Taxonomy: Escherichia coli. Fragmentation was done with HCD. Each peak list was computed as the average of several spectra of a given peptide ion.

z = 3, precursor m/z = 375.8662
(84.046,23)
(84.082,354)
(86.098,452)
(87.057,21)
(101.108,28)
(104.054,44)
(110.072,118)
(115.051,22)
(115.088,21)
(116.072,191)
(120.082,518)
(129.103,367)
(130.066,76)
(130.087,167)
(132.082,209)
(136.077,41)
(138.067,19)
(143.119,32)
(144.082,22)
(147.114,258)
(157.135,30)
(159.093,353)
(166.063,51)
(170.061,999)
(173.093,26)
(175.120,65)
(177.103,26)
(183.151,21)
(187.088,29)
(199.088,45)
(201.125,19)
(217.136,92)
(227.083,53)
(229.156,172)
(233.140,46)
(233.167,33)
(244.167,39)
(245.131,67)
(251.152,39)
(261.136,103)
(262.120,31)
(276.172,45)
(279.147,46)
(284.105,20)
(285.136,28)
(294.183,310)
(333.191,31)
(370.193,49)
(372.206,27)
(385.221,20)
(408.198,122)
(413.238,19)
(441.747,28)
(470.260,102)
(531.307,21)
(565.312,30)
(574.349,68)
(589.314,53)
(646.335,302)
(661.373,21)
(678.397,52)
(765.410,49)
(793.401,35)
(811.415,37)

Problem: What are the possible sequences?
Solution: {"WGGFLRDFK": "99%"}

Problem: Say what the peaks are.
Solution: 147.114 = y1; 294.183 = y2; 565.312 = y4; 678.397 = y5; 413.238 = y6^2+; 441.747 = y7^2+; 470.260 = y8^2+; 129.103 = y1-H2O; 130.087 = y1-NH3; 276.172 = y2-H2O; 661.373 = y5-NH3; 408.198 = b7-NH3^2+; 370.193 = precursor-NH3^3+; 262.120 = int GGF; 385.221 = int LRD; 84.082 = imm. K-NH3; 86.098 = imm. L/I; 101.108 = imm. K; 120.082 = imm. F; 159.093 = imm. W

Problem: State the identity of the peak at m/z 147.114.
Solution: The ion at m/z 147.114 is y1, corresponding to the last residue (K), charge 1+.

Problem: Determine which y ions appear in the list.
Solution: y1, y2, y4, y5, y6, y7 and y8.

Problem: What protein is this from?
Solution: Protein SseB (sseB, P0AFZ1), residues 245 to 253.